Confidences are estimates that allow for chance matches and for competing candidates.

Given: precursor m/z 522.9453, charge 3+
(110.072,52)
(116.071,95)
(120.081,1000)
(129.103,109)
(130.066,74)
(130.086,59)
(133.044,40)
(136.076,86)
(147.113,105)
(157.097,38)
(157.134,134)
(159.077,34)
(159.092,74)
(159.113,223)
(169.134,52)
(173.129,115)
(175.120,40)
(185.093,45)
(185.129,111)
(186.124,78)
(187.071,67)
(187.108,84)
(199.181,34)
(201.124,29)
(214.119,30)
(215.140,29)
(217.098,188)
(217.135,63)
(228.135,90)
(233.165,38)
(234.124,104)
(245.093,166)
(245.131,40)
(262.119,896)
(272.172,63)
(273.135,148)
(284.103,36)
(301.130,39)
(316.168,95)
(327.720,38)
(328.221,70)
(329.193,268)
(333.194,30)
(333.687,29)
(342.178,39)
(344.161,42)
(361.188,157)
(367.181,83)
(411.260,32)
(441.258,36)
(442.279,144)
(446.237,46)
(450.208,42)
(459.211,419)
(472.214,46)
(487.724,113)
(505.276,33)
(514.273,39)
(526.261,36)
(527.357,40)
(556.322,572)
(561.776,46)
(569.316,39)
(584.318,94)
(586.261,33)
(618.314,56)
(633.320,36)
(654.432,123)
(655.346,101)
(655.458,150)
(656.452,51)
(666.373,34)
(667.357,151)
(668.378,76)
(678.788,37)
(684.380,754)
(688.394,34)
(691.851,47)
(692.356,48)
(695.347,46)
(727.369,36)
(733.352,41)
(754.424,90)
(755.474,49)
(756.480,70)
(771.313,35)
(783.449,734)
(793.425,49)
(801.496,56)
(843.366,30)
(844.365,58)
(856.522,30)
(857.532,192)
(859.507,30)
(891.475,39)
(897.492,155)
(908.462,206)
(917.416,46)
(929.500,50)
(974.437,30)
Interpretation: LAFLAC(cam)HVAPTNPR
Probability correct: 99%
Mods: carbamidomethylation on C6; Monoisotopic mass: 1565.8137 Da; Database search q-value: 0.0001; Protein: DNA replication licensing factor MCM6 (mcm6, A3KMS0); Location: 294-307; Species: Danio rerio; Stretches of unproven order: P10-N12
Explained peaks:
mz,ion
120.081,imm. F
157.134,a2
185.129,b2
655.346,y6
584.318,y5
754.424,y7
272.172,y2
618.314,y11^2+
110.072,imm. H
692.356,y12^2+ isotope
691.851,y12^2+
561.776,y10^2+
446.237,y8^2+
175.120,y1
133.044,imm. C(cam)
891.475,y8
526.261,y9^2+
727.369,y13^2+

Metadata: The sample material stems from Danio rerio. Conditions of this sample: material: gastrointestinal tract. Protease for the digest: trypsin. Setup: Q Exactive HF, HCD.